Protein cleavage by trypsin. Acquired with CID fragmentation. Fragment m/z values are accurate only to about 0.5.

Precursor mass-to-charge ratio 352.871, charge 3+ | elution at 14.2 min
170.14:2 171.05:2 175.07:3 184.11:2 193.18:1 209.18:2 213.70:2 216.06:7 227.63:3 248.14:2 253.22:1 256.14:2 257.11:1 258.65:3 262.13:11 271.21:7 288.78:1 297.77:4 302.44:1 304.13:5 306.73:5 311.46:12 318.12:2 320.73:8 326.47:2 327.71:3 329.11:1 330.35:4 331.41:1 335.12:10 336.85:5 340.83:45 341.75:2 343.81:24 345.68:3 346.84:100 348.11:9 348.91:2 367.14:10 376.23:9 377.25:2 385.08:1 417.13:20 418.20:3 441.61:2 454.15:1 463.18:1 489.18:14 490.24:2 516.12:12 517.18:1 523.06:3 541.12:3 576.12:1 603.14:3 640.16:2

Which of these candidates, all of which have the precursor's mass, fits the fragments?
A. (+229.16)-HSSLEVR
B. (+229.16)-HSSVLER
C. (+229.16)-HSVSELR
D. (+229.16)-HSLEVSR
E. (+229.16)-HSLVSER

Answer: B

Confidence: very high
Marked peaks: 175.07 = y1+; 304.13 = y2+; 417.13 = y3+; 516.12 = y4+; 258.65 = y4++; 345.68 = y6++; 367.14 = b1+; 184.11 = b1++; 227.63 = b2++; 541.12 = b3+; 271.21 = b3++; 320.73 = b4++; 441.61 = b6++; 346.84 = prec-H2O+++; 418.20 = y3+ M+1; 517.18 = y4+ M+1